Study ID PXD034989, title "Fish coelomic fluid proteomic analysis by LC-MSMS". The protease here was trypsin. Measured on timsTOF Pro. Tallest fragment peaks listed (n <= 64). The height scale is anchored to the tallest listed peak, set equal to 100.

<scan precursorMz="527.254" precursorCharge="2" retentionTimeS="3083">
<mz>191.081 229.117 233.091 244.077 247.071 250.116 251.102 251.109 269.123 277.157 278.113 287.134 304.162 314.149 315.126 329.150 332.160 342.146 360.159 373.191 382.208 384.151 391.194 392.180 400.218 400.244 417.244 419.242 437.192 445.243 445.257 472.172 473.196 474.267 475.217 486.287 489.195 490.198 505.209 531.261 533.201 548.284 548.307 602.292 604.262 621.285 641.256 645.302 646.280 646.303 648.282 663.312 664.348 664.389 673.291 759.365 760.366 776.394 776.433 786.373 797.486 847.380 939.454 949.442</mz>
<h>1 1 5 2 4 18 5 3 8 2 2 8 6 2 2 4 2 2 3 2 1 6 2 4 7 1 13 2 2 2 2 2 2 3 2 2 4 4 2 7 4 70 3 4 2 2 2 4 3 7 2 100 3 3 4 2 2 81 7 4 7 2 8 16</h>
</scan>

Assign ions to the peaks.
ID internal 229.117
a2 250.116
b2 278.113
y2-NH3 287.134
y2 304.162
y5++ 332.160
IDM internal 360.159
b3-H2O 373.191
b3 391.194
YID internal 392.180
y3-NH3 400.218
y3 417.244
b4-NH3 489.195
y4-NH3 531.261
y4 548.284
y5-H2O 645.302
y5-NH3 646.280
y5 663.312
y6-NH3 759.365
y6 776.394
y7 939.454

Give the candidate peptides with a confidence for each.
1) NYIDMIER (prob. 99%)

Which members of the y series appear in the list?
y2, y3, y4, y5, y6 and y7.

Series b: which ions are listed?
b2 and b3.

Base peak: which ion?
m/z 663.312: y5, the last 5 residues (DMIER), charge 1+.

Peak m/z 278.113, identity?
At m/z 278.113: b2, corresponding to the first 2 residues (NY), charge 1+.